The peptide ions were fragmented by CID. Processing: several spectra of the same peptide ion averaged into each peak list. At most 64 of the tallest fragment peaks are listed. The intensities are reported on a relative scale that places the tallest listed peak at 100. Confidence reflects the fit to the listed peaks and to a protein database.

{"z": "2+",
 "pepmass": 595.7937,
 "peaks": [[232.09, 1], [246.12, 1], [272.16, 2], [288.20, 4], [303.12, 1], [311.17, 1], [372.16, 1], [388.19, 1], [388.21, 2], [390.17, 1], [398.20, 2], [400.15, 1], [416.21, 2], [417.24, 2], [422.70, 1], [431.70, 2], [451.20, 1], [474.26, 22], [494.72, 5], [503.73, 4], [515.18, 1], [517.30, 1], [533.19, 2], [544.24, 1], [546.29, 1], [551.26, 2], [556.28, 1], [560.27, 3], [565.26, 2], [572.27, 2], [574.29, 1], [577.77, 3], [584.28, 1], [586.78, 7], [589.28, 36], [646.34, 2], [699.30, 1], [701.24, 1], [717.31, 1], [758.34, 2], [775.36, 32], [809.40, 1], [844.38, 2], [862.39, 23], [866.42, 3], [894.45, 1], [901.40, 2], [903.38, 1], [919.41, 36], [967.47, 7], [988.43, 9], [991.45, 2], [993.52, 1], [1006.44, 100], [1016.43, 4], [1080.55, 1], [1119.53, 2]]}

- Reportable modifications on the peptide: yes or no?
  No reportable modification.

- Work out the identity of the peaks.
  288.20 = y2, 417.24 = y3, 474.26 = y4, 589.28 = y5, 775.36 = y6, 388.19 = y6++, 862.39 = y7, 431.70 = y7++, 919.41 = y8, 1006.44 = y9, 503.73 = y9++, 1119.53 = y10, 560.27 = y10++, 272.16 = b3, 416.21 = b5, 717.31 = b7, 758.34 = y6-NH3, 844.38 = y7-H2O, 422.70 = y7-H2O++, 901.40 = y8-H2O, 451.20 = y8-H2O++, 988.43 = y9-H2O, 494.72 = y9-H2O++, 551.26 = y10-H2O++, 311.17 = b4-H2O, 398.20 = b5-H2O, 584.28 = b6-H2O, 699.30 = b7-H2O, 388.21 = a5, 586.78 = parent-H2O++, 232.09 = internal SGS

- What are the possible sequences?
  {"ALSGSWDGELR": "99%"}

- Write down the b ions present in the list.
  b3, b5 and b7.